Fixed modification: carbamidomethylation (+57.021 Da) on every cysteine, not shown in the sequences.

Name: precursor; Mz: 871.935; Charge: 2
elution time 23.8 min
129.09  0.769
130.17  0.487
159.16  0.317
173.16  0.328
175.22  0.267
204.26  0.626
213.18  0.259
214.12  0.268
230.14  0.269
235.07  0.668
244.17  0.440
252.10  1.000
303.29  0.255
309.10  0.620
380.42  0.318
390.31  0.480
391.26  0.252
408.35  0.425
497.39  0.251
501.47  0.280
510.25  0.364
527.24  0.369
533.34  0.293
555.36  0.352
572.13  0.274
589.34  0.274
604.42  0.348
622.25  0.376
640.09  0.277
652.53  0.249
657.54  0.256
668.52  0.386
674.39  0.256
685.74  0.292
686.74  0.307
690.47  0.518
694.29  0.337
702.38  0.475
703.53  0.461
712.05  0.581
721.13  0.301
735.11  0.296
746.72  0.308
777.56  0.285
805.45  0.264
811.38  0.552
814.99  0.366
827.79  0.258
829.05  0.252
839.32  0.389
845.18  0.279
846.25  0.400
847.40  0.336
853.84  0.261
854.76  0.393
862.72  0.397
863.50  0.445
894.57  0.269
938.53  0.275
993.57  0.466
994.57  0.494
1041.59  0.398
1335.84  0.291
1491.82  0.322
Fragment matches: y(2) +GK 204.26, y(3) +V 303.29, y(4) +S 390.31, y(7) +ATQ 690.47, y(8) +D 805.45, y(10) +HV 1041.59, y(12) +FF 1335.84, y(12)++ 668.52, y(14) +GV 1491.82, y(14)++ 746.72, y(15)++ +H 814.99, b(2) +NH 252.10, b(3) +G 309.10, b(4) +V 408.35, b(5) +F 555.36, b(6) +F 702.38, b(7) +H 839.32, b(8) +V 938.53, b(13)++ 721.13, y(1)-H2O 129.09, b(2)-NH3 235.07, a(6) 674.39, precursor-H2O++ 862.72
Peptide matches: {"NHGVFFHVDATQSVGK": "very high"}
Explained intensity: 42% | Bond coverage: 12 of 15 | From protein: Cysteine desulfurase IscS (iscS, P57657) | Residues: 172-187 | Precursor neutral mass: 1741.855 Da

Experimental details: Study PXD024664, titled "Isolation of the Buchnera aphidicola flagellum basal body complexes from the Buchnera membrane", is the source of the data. Species sampled: Buchnera aphidicola str. APS (Acyrthosiphon pisum). Recorded for this sample: strain: APS (symbiont of Acyrthosiphon pisum); material: Buchnera cells isolated from pea aphids; host: Acyrthosiphon pisum line LSR1, 4th instar. Digestion of the proteins employed trypsin. Data were collected on Orbitrap Fusion. Expect fragment mass errors of up to 0.5 m/z.